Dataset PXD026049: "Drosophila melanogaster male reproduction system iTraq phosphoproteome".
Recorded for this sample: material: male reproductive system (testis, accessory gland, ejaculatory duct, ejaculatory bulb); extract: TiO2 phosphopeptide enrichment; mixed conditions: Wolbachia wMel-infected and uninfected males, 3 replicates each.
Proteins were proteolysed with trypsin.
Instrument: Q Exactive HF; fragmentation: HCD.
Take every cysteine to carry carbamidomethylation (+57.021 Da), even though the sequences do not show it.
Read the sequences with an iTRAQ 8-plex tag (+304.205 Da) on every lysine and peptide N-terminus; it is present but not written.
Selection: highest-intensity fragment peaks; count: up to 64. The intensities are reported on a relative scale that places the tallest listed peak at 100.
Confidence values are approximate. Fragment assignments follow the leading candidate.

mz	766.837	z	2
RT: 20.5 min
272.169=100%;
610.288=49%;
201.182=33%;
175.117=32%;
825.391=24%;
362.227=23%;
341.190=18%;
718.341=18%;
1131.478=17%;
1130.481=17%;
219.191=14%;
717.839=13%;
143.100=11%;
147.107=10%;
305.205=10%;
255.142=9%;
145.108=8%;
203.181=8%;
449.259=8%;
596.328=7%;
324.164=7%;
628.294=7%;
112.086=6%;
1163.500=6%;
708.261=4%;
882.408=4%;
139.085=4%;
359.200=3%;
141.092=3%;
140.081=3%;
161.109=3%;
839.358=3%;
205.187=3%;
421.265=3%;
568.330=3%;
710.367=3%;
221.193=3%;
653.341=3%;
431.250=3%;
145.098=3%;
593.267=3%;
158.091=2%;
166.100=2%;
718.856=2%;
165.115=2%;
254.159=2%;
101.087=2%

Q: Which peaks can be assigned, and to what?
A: 175.117 -> y1 | 272.169 -> y2 | 708.261 -> y6 | 362.227 -> b1 | 449.259 -> b2 | 596.328 -> b3 | 653.341 -> b4 | 710.367 -> b5 | 825.391 -> b6 | 882.408 -> b7 | 158.091 -> y1-NH3 | 254.159 -> y2-H2O | 255.142 -> y2-NH3 | 341.190 -> y3-H3PO4 | 610.288 -> y6-H3PO4 | 839.358 -> y9-H3PO4 | 431.250 -> b2-H2O | 1163.500 -> b10-H3PO4 | 421.265 -> a2 | 568.330 -> a3 | 717.839 -> p-H3PO4^2 | 112.086 -> Imm-R-NH3 | 718.341 -> p-H3PO4^2 M+1

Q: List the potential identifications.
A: GSFGGDGPDS[Phospho]PR
Confidence: confident, 99%

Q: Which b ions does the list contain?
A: b1, b2, b3, b4, b5, b6 and b7.

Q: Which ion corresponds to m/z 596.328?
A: m/z 596.328 = b3; the first 3 residues (GSF), charge 1+.